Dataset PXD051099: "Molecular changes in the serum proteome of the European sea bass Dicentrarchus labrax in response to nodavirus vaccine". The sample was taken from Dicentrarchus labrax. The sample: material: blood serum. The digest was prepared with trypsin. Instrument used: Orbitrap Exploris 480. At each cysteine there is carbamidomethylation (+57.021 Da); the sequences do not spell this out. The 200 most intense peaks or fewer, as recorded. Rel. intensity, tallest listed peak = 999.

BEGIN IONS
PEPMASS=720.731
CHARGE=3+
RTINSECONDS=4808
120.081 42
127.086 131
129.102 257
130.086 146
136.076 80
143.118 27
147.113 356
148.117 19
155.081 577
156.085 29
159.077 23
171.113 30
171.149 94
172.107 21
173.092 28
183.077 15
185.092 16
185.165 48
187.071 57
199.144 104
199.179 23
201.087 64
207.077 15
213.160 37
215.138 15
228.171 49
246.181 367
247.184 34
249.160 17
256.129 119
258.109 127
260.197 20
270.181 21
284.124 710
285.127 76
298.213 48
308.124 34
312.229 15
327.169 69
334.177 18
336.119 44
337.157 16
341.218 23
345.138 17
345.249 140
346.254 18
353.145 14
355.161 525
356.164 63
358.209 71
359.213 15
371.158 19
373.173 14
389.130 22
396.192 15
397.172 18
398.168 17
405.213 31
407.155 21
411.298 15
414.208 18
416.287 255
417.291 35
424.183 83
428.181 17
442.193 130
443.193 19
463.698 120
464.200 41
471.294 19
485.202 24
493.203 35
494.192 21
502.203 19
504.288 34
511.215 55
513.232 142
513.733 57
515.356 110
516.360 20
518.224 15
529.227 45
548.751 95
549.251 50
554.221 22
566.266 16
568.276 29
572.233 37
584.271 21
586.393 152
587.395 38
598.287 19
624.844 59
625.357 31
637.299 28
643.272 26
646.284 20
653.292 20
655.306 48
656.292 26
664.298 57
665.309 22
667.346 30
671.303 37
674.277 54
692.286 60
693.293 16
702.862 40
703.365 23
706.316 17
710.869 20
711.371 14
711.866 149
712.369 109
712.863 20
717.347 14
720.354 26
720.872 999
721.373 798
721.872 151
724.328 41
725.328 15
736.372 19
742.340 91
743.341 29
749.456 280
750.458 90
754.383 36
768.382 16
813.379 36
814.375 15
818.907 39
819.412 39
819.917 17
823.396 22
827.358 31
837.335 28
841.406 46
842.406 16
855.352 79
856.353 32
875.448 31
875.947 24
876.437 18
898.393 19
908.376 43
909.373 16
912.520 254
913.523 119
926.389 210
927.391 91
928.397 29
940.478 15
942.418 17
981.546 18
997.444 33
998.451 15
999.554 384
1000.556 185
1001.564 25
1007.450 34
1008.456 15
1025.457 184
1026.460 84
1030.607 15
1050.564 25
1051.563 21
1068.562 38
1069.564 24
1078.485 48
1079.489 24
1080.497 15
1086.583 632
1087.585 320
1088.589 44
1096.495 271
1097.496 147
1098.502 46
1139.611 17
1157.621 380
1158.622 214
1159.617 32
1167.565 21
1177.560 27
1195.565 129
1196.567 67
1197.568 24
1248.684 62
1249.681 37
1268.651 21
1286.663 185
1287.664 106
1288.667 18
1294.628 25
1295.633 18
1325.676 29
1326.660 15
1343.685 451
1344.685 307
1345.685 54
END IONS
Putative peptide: VVVLITDGDPSDIDKYGIIK
Estimated confidence: strong, 90%
Theoretical neutral mass: 2159.1726 Da
Share of listed intensity explained: 9%
Bonds covered: 9 of 19
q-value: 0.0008
Protein: VWFA domain-containing protein (A0A8C4F4P2)
Organism: Dicentrarchus labrax
Neutral mass: 2159.171 Da
Labelled peaks:
129.102 y1-H2O
130.086 y1-NH3
136.076 Imm-Y
147.113 y1
148.117 y1 iso1
171.149 a2
199.144 b2
260.197 y2
298.213 b3
411.298 b4
624.844 y11^2+
710.869 y13^2+
711.371 y13^2+ iso1
768.382 y14^2+
818.907 y15^2+
819.412 y15^2+ iso1
819.917 y15^2+ iso2
875.448 y16^2+
875.947 y16^2+ iso1
1248.684 y11
1249.681 y11 iso1